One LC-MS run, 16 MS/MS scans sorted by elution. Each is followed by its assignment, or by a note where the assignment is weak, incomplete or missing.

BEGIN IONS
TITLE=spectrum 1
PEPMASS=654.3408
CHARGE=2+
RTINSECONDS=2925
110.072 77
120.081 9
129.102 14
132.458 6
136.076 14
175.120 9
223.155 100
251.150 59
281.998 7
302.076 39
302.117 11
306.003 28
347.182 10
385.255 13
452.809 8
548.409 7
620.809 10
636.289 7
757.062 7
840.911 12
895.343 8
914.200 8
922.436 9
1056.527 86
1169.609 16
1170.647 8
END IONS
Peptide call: HINEEEGIPLR with an M+1 precursor
Confidence in the match: 0.75
Marked peaks: 175.120 is y1, 385.255 is y3, 1056.527 is y9, 1169.609 is y10, 251.150 is b2, 922.436 is b8, 347.182 is b3-H2O, 223.155 is a2, 110.072 is imm H

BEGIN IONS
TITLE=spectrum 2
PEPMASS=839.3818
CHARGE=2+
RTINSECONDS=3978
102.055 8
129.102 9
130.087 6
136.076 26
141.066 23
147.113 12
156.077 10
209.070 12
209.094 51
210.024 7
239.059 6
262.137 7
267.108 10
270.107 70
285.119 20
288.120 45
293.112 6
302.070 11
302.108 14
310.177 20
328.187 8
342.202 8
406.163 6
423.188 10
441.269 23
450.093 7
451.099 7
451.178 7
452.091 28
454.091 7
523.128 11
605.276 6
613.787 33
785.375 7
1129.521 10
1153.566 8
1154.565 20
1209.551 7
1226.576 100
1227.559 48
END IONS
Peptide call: GTEYPGTGEYVNFDK with an M+1 precursor
Confidence in the match: 0.85
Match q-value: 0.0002
Marked peaks: 147.113 is y1, 262.137 is y2, 785.375 is y6, 1129.521 is y10, 1226.576 is y11, 613.787 is y11²⁺, 288.120 is b3, 451.178 is b4, 129.102 is y1-H2O, 130.087 is y1-NH3, 1209.551 is y11-NH3, 605.276 is y11-NH3²⁺, 141.066 is b2-H2O, 270.107 is b3-H2O, 423.188 is a4, 293.112 is int. EY, 102.055 is imm E, 136.076 is imm Y

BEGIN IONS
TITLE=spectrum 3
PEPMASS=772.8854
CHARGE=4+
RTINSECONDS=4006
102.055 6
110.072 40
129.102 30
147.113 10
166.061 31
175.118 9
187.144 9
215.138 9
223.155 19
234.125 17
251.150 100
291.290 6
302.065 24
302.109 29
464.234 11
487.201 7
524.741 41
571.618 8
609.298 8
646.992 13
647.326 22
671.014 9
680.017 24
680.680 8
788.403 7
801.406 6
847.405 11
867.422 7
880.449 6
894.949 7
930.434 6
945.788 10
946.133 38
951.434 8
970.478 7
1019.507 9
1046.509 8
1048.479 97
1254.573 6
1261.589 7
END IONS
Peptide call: IHSDALTEKLEEAHHLNVPSGVEDSTEK with an M+3 precursor
Confidence in the match: 0.85
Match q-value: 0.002
Marked peaks: 147.113 is y1, 464.234 is y4, 951.434 is y9, 1048.479 is y10, 524.741 is y10²⁺, 1261.589 is y12, 945.788 is y26³⁺, 251.150 is b2, 867.422 is b8, 646.992 is b17³⁺, 1019.507 is b18²⁺, 680.017 is b18³⁺, 129.102 is y1-H2O, 223.155 is a2, 187.144 is int. LT-CO, 215.138 is int. LT, 102.055 is imm E, 110.072 is imm H, 647.326 is b17³⁺ isotope

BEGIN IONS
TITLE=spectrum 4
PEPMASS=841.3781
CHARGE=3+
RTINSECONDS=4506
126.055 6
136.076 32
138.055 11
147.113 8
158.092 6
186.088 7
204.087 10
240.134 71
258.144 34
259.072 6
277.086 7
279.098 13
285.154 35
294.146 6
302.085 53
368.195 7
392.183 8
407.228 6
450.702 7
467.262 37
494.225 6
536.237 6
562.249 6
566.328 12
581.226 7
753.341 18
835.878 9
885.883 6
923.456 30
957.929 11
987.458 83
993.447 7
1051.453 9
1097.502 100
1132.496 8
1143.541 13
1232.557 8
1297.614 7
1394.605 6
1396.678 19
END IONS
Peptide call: GSIYDAGSTFESYGVPHGSSDLM(+15.99)K with an M+1 precursor
Confidence in the match: 0.90
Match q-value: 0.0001
Marked peaks: 147.113 is y1, 294.146 is y2, 407.228 is y3, 753.341 is y7, 987.458 is y9, 494.225 is y9²⁺, 1143.541 is y11, 957.929 is y18²⁺, 993.447 is y19²⁺, 1132.496 is y21²⁺, 1232.557 is y23²⁺, 258.144 is b3, 536.237 is b5, 923.456 is y9-CH4SO, 240.134 is b3-H2O, 279.098 is int. YD, 392.183 is int. IYD, 581.226 is int. PHGSSD, 136.076 is imm Y

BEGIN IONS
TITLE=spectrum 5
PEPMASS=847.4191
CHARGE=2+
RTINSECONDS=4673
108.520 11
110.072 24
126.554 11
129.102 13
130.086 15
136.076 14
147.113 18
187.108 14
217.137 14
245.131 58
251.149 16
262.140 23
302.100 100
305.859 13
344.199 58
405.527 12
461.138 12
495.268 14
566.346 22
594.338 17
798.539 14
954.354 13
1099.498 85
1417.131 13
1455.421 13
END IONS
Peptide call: IMVLHPEYVSDFDK with an M+1 precursor
Confidence in the match: 0.90
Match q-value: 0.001
Marked peaks: 147.113 is y1, 262.140 is y2, 1099.498 is y9, 245.131 is b2, 344.199 is b3, 594.338 is b5, 129.102 is y1-H2O, 130.086 is y1-NH3, 217.137 is a2, 566.346 is a5, 187.108 is int. VS, 251.149 is int. LH, 110.072 is imm H, 136.076 is imm Y

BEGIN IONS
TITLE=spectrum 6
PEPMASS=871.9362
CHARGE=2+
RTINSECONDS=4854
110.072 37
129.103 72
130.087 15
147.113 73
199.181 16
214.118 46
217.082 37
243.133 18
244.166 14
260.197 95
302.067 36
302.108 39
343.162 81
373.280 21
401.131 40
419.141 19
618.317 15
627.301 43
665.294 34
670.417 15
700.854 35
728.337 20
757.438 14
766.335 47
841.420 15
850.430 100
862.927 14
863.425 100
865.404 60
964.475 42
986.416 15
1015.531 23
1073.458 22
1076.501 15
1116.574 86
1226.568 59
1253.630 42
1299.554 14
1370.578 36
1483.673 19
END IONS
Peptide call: (+43.01)-GIEFHTEESPEAIIK
Confidence in the match: 0.80
Marked peaks: 147.113 is y1, 260.197 is y2, 373.280 is y3, 670.417 is y6, 757.438 is y7, 1015.531 is y9, 1116.574 is y10, 1253.630 is y11, 700.854 is y12²⁺, 214.118 is b2, 343.162 is b3, 627.301 is b5, 728.337 is b6, 986.416 is b8, 1073.458 is b9, 1299.554 is b11, 1370.578 is b12, 1483.673 is b13, 129.103 is y1-H2O, 130.087 is y1-NH3, 618.317 is y11-H2O²⁺, 862.927 is precursor-H2O²⁺, 863.425 is precursor-NH3²⁺, 217.082 is int. ES, 243.133 is int. IE, 110.072 is imm H

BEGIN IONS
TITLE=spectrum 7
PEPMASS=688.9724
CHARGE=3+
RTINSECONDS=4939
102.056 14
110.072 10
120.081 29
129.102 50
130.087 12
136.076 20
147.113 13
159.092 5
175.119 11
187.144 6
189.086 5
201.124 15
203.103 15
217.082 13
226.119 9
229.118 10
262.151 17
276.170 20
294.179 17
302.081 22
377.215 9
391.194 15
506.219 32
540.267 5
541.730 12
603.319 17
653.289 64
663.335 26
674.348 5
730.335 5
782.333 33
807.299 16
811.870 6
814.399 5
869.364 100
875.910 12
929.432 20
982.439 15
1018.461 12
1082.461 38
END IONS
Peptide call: KFPM(+15.99)FADNDLSEFDESR with an M+1 precursor
Confidence in the match: 0.98
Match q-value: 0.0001
Marked peaks: 175.119 is y1, 262.151 is y2, 391.194 is y3, 506.219 is y4, 653.289 is y5, 782.333 is y6, 869.364 is y7, 982.439 is y8, 276.170 is b2, 1082.461 is b9, 541.730 is b9²⁺, 1018.461 is b9-CH4SO, 189.086 is int. SE-CO, 201.124 is int. LS, 217.082 is int. SE, 229.118 is int. DL, 102.056 is imm E, 120.081 is imm F

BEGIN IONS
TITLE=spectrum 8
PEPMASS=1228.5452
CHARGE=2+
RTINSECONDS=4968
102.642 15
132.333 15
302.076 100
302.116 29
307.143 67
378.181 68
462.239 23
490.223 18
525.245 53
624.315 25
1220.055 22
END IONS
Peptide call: GEFGVTYLC(+57.02)TDKETDDVFAC(+57.02)K with an M+1 precursor
Confidence in the match: 0.90
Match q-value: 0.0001
Marked peaks: 307.143 is y2, 378.181 is y3, 525.245 is y4, 624.315 is y5, 490.223 is b5

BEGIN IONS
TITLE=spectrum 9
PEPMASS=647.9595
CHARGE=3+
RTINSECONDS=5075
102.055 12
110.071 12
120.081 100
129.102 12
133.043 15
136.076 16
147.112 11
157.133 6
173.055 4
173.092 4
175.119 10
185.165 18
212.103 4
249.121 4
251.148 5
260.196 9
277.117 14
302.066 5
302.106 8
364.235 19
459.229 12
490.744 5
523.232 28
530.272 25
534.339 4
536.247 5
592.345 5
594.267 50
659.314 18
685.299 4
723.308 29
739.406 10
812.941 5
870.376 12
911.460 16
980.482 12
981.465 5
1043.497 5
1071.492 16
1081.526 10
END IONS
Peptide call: ILHIDFGDC(+57.02)FEASM(+15.99)NR with an M+1 precursor
Confidence in the match: 0.99
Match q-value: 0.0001
Marked peaks: 175.119 is y1, 523.232 is y4, 594.267 is y5, 723.308 is y6, 870.376 is y7, 364.235 is b3, 592.345 is b5, 739.406 is b6, 911.460 is b8, 1071.492 is b9, 536.247 is b9²⁺, 459.229 is y4-CH4SO, 659.314 is y6-CH4SO, 1043.497 is a9, 173.055 is int. GD, 249.121 is int. FE-CO, 251.148 is int. LH, 277.117 is int. FE, 102.055 is imm E, 110.071 is imm H, 120.081 is imm F, 133.043 is imm C(cam)

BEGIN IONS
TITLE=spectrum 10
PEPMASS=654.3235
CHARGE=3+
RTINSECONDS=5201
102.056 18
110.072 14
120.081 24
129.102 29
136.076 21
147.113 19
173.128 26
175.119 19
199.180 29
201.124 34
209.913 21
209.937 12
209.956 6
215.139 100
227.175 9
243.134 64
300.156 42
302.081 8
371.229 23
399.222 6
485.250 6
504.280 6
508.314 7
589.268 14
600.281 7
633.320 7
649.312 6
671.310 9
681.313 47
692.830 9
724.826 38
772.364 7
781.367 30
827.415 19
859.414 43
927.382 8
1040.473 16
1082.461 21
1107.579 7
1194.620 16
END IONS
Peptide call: LEGVLSPSHLEEM(+15.99)EFAR with an M+1 precursor
Confidence in the match: 0.99
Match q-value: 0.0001
Marked peaks: 175.119 is y1, 927.382 is y7, 1040.473 is y8, 589.268 is y9²⁺, 681.313 is y11²⁺, 724.826 is y12²⁺, 781.367 is y13²⁺, 859.414 is y15²⁺, 243.134 is b2, 300.156 is b3, 399.222 is b4, 649.312 is y11-CH4SO²⁺, 692.830 is y12-CH4SO²⁺, 772.364 is y13-H2O²⁺, 827.415 is y15-CH4SO²⁺, 215.139 is a2, 371.229 is a4, 173.128 is int. LS-CO, 201.124 is int. LS, 102.056 is imm E, 110.072 is imm H, 120.081 is imm F

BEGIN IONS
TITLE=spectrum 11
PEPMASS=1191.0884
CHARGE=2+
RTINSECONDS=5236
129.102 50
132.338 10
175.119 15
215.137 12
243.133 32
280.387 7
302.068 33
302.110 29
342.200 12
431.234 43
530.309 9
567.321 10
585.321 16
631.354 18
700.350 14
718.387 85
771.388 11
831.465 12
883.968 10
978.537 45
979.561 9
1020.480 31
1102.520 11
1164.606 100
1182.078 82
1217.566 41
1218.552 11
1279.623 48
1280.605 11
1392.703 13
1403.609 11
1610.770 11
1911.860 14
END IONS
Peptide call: ELVKDDAW(+31.99)LDGEFISTVQQR
Confidence in the match: 0.90
Precursor mass error: +3.2 ppm
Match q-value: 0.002
Marked peaks: 175.119 is y1, 431.234 is y3, 530.309 is y4, 631.354 is y5, 718.387 is y6, 831.465 is y7, 978.537 is y8, 1164.606 is y10, 1279.623 is y11, 1392.703 is y12, 1610.770 is y13, 1911.860 is y16, 1020.480 is y17²⁺, 243.133 is b2, 342.200 is b3, 585.321 is b5, 700.350 is b6, 771.388 is b7, 1102.520 is b9, 1217.566 is b10, 1403.609 is b12, 567.321 is b5-H2O, 215.137 is a2, 1182.078 is precursor-H2O²⁺

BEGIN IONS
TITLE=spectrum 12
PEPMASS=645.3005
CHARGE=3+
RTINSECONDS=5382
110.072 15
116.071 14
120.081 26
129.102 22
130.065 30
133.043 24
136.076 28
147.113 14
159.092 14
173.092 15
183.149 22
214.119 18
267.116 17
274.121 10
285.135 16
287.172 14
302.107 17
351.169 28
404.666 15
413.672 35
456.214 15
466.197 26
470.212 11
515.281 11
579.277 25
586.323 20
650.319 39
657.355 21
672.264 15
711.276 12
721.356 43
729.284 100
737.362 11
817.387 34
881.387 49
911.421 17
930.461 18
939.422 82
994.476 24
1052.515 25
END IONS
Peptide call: HFEEEGPILC(+57.02)AALDGM(+15.99)K with an M+1 precursor
Confidence in the match: 0.99
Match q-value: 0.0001
Marked peaks: 147.113 is y1, 351.169 is y3, 466.197 is y4, 579.277 is y5, 650.319 is y6, 721.356 is y7, 881.387 is y8, 994.476 is y9, 285.135 is b2, 672.264 is b5, 729.284 is b6, 413.672 is b7²⁺, 939.422 is b8, 470.212 is b8²⁺, 1052.515 is b9, 129.102 is y1-H2O, 287.172 is y3-CH4SO, 515.281 is y5-CH4SO, 586.323 is y6-CH4SO, 657.355 is y7-CH4SO, 817.387 is y8-CH4SO, 711.276 is b6-H2O, 404.666 is b7-H2O²⁺, 911.421 is a8, 274.121 is int. LC(+57.02), 110.072 is imm H, 120.081 is imm F, 133.043 is imm C(cam)

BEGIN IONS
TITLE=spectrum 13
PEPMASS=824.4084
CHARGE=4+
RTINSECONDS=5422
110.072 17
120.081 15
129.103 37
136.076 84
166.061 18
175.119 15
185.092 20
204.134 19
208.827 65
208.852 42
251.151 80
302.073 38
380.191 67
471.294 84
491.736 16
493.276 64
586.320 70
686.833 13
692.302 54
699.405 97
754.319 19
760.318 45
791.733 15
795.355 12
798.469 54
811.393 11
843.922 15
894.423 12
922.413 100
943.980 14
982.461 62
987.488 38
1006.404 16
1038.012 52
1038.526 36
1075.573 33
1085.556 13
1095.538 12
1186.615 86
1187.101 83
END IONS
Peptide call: RYEDQMVPSITSSLIRPEEDEESSLNLR with an M+1 precursor
Confidence in the match: 0.90
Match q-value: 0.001
Marked peaks: 175.119 is y1, 843.922 is y14²⁺, 943.980 is y16²⁺, 987.488 is y17²⁺, 1038.012 is y18²⁺, 1186.615 is y21²⁺, 692.302 is b5, 922.413 is b7, 1085.556 is y19-H2O²⁺, 136.076 is imm Y

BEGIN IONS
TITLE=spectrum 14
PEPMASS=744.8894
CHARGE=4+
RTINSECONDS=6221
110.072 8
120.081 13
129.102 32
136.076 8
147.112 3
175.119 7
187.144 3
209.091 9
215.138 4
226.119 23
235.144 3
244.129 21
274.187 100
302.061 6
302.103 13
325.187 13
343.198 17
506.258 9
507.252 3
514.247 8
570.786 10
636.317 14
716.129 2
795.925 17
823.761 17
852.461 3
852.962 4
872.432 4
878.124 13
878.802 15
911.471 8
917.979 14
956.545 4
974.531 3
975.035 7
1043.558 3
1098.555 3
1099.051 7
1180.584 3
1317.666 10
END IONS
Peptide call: DKVYPEGTHLMIPWFERPIIYDVR with an M+2 precursor
Confidence in the match: 0.90
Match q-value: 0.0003
Marked peaks: 175.119 is y1, 274.187 is y2, 795.925 is y12²⁺, 852.461 is y13²⁺, 917.979 is y14²⁺, 974.531 is y15²⁺, 823.761 is y20³⁺, 878.124 is y21³⁺, 244.129 is b2, 343.198 is b3, 506.258 is b4, 514.247 is b9²⁺, 570.786 is b10²⁺, 636.317 is b11²⁺, 1099.051 is b18²⁺, 226.119 is b2-H2O, 325.187 is b3-H2O, 110.072 is imm H, 120.081 is imm F, 136.076 is imm Y, 852.962 is y13²⁺ isotope, 975.035 is y15²⁺ isotope

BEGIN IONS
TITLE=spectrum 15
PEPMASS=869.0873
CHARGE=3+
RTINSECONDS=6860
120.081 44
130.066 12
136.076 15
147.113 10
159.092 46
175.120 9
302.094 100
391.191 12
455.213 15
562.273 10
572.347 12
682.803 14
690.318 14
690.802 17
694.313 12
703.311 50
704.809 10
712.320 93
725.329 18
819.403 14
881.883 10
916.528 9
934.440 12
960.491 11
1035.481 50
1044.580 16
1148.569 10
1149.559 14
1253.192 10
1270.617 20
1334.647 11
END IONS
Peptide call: KNGLEEAFAYFWITDSC(+57.02)PQTVK with an M+1 precursor
Confidence in the match: 0.90
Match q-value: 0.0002
Marked peaks: 147.113 is y1, 572.347 is y5, 819.403 is y7, 934.440 is y8, 1035.481 is y9, 1148.569 is y10, 1334.647 is y11, 960.491 is b9, 562.273 is b10²⁺, 1270.617 is b11, 120.081 is imm F, 136.076 is imm Y, 159.092 is imm W

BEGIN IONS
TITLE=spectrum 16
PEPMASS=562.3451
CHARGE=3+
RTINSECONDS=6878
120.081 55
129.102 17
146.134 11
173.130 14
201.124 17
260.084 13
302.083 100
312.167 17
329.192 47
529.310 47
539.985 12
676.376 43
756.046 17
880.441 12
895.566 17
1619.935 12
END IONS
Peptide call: LKVVGLVGELFSLPGR with an M+1 precursor
Confidence in the match: 0.90
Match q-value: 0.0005
Marked peaks: 329.192 is y3, 529.310 is y5, 676.376 is y6, 895.566 is b9, 312.167 is y3-NH3, 173.130 is int. SL-CO, 201.124 is int. SL, 120.081 is imm F

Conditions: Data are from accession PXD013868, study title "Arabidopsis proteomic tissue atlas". Species: Arabidopsis thaliana. Recorded for this sample: strain: Columbia-0; genotype: wild type. Proteins were proteolysed with trypsin. Measured on Q Exactive HF (HCD).